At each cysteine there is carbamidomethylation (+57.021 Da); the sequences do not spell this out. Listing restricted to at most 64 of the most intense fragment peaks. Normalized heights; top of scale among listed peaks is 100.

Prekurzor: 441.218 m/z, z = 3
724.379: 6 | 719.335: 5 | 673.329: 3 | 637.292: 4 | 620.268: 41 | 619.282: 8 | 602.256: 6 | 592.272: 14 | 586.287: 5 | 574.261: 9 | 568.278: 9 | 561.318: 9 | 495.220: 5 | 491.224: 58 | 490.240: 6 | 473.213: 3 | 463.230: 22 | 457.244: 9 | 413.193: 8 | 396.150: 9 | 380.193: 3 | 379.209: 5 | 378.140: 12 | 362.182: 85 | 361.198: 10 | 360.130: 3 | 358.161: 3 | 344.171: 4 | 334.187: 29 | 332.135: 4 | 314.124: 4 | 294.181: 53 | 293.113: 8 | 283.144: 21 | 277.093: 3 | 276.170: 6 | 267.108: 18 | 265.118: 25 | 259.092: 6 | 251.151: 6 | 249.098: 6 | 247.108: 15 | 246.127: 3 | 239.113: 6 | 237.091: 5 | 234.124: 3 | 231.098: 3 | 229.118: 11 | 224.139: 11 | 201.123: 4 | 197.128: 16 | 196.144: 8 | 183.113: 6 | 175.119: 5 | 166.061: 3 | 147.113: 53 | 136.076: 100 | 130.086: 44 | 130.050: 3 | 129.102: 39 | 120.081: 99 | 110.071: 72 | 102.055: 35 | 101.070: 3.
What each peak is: 136.076: imm Y, 120.081: imm F, 362.182: b3-NH3, 110.071: imm H, 491.224: b4-NH3, 147.113: y1, 294.181: y2, 130.086: y1-NH3, 620.268: b5-NH3, 129.102: y1-H2O, 102.055: imm E, 265.118: internal EY-CO, 267.108: internal HE, 378.140: internal HEE-H2O, 229.118: internal EV, 224.139: b2-H2O, 361.198: b3-H2O, 457.244: y3, 568.278: y4-H2O, 396.150: internal HEE, 619.282: b5-H2O, 293.113: internal EY, 259.092: internal EE, 490.240: b4-H2O, 249.098: internal HE-H2O, 239.113: internal HE-CO, 276.170: y2-H2O, 251.151: internal LH, 379.209: b3, 495.220: internal HEEV, 719.335: b6-NH3, 586.287: y4, 201.123: internal EV-CO, 637.292: b5, 358.161: internal EEV, 380.193: internal LHE, 101.070: a1, 231.098: internal EE-CO
Peptide candidates:
#1 QLHEEVEYFK	near certain, 99%
Modified residues: none
Molecular formula: C61H88N14O19
Bonds covered: 6 of 9
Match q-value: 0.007
Protein's organism: Mytilus galloprovincialis
Residues the ladder does not order: Q1-H3

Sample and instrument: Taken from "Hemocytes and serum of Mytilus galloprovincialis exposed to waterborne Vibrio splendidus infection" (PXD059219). Sample organism: Mytilus galloprovincialis. Experimental condition: run type: fraction series; material: hemocytes; tmt mix: 5 control and 5 Vibrio splendidus infected pools; fraction: high pH fraction 1. Digestion enzyme: trypsin. Measured on LTQ Orbitrap Elite.